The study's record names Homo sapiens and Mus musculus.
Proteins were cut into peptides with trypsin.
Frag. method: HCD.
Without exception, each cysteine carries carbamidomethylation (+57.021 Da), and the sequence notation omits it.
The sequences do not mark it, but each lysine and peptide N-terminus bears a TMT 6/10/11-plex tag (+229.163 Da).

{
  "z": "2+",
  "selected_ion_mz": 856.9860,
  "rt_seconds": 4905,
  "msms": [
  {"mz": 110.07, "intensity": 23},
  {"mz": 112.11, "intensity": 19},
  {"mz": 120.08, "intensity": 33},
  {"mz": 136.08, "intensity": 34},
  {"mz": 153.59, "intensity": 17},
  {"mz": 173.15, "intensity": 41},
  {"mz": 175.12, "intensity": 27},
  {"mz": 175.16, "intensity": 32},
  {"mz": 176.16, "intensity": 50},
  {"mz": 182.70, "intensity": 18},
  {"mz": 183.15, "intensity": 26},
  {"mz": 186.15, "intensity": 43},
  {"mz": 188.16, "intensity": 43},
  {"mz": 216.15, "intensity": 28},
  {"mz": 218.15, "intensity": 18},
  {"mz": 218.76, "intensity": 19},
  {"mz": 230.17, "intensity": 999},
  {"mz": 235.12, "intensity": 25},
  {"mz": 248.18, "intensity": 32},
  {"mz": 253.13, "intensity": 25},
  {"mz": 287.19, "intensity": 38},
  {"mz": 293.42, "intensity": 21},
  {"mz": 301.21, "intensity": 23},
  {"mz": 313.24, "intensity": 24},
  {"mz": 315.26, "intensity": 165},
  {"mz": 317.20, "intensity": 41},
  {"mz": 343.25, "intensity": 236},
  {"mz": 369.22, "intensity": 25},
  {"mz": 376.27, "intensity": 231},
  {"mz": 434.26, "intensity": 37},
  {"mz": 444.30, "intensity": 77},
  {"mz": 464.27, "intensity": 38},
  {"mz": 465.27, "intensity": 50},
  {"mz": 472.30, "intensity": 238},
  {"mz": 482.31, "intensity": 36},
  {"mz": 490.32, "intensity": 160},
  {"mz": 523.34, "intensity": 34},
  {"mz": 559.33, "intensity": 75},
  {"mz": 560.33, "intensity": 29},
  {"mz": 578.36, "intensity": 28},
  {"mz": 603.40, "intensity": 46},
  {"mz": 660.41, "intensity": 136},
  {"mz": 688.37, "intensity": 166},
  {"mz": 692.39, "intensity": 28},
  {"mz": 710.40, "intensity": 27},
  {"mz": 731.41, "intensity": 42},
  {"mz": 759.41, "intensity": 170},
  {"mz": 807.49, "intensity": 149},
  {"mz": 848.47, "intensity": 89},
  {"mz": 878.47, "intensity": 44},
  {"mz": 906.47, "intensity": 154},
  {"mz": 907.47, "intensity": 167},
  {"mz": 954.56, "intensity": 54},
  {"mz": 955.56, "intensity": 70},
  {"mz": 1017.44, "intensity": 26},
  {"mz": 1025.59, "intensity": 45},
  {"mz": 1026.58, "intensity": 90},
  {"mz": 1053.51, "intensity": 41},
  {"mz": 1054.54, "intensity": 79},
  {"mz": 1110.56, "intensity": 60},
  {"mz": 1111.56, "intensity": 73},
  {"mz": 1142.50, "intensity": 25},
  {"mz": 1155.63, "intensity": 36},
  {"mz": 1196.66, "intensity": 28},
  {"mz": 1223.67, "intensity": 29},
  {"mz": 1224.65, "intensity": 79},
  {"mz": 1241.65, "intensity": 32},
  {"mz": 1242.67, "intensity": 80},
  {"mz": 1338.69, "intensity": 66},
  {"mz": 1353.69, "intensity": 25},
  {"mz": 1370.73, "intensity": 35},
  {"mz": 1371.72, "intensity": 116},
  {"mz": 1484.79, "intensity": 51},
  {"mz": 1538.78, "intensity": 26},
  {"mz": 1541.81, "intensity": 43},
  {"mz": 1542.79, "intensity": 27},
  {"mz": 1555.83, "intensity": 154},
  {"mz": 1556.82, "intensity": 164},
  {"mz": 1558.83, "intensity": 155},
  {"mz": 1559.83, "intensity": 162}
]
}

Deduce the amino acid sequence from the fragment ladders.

Precursor neutral mass is 1711.957 Da (m/z 856.9860, charge state 2+).

Stepping through the y ions from the C-terminus, beginning from water plus a proton (19.018):
y1 376.27: +357.25 = K(+229.16)
y2 490.32: +114.05 = N
y3 603.40: +113.08 = L/I
y4 660.41: +57.01 = G
y5 807.49: +147.08 = F
y6 954.56: +147.07 = F
y7 1025.59: +71.03 = A
y9 1241.65: +216.06 = a gap consistent with D + T, or E + S
Mass difference, last y ion to MH+: 471.31 = an unassigned stretch

b ions, from the N-terminus, starting at a proton (1.007):
b1 343.25: +342.24 = L/I with the terminal +229.16
b2 472.30: +129.05 = E
b3 559.33: +87.03 = S
b4 688.37: +129.04 = E
b5 759.41: +71.04 = A
b6 906.47: +147.06 = F
b8 1110.56: +204.09 = a gap consistent with F + G
Taking water and the last b ion from MH+ leaves 584.39 = an unassigned stretch

So the match is IESEAFFGLNK, and its mass works out to 1711.955 Da. The masses do not tell L from I, so that choice is not read from the ladders.

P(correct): 0.99
Ions assigned: 376.27: y_1 +K; 490.32: y_2 +N; 603.40: y_3 +L; 660.41: y_4 +G; 807.49: y_5 +F; 954.56: y_6 +F; 1025.59: y_7 +A; 1241.65: y_9 +SE; 343.25: b_1 +I; 472.30: b_2 +E; 559.33: b_3 +S; 688.37: b_4 +E; 759.41: b_5 +A; 906.47: b_6 +F; 1110.56: b_8 +FG; 1223.67: b_9 +L; 1224.65: y_9-NH3; 1353.69: y_10-NH3; 315.26: a_1; 444.30: a_2; 731.41: a_5; 848.47: precursor-NH3²⁺; 120.08: imm. F; 230.17: intact tag; 907.47: b_6+i; 1111.56: b_8+i